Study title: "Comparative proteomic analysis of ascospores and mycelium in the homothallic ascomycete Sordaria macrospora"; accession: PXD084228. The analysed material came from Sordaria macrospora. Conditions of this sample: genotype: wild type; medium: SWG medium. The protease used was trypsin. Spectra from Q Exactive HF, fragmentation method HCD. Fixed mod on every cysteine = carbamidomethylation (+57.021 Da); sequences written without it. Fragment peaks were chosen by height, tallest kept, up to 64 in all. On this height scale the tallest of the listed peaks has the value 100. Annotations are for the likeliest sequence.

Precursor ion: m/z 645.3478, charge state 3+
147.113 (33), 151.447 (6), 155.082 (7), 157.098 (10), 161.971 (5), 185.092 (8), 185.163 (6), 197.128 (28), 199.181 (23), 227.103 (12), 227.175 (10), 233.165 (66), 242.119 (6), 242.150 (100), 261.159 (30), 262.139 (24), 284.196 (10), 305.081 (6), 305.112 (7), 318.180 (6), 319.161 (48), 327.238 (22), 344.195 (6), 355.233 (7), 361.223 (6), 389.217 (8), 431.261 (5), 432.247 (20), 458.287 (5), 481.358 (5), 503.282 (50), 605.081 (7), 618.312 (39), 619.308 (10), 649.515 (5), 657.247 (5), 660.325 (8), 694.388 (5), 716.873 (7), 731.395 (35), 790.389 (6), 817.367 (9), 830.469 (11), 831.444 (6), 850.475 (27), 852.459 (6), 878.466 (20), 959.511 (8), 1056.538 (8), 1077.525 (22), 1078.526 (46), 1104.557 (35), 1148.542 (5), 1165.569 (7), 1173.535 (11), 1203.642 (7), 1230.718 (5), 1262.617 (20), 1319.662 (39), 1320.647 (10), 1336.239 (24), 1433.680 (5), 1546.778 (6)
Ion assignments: none
Interpretation: none found